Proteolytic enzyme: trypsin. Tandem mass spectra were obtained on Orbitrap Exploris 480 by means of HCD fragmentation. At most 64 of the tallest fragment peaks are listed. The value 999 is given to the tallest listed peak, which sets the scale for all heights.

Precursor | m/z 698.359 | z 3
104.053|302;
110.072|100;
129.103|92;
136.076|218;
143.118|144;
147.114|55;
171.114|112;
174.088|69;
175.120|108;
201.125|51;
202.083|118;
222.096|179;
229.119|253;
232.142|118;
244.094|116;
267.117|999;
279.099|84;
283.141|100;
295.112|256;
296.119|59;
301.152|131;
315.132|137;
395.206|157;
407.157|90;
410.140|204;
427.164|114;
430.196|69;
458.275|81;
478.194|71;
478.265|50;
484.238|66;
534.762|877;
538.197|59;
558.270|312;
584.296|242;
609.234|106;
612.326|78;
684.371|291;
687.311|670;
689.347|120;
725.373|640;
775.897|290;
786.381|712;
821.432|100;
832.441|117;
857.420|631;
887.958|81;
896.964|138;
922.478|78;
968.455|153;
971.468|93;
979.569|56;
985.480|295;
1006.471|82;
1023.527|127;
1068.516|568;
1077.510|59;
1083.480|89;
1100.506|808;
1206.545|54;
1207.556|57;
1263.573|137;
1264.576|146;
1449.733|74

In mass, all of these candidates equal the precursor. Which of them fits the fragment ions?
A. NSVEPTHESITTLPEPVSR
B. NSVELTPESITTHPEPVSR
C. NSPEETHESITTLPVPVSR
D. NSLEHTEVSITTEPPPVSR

Which one? B, NSVELTPESITTHPEPVSR. Matching b and y ions: 8 for A, 15 for B, 3 for C and 3 for D.

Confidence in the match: 99%
Peaks accounted for:
  175.120 y1+ +R
  458.275 y4+ +PVS
  684.371 y6+ +PE
  821.432 y7+ +H
  922.478 y8+ +T
  1023.527 y9+ +T
  612.326 y11++ +SI
  1449.733 y13+ +PE
  725.373 y13++
  775.897 y14++ +T
  832.441 y15++ +L
  896.964 y16++ +E
  202.083 b2+ +NS
  301.152 b3+ +V
  430.196 b4+ +E
  887.958 y16-H2O++
  283.141 b3-H2O+
  174.088 a2+
  110.072 immonium H
Probably co-isolated: MYDQAVEYYGR [z=2] - y2+ 232.142, b2+ 295.112, y3+ 395.206, b3+ 410.140, b4+ 538.197, y4+ 558.270, b5+ 609.234, y5+ 687.311, y6+ 786.381, y7+ 857.420, y8+ 985.480, y9+ 1100.506, y10+ 1263.573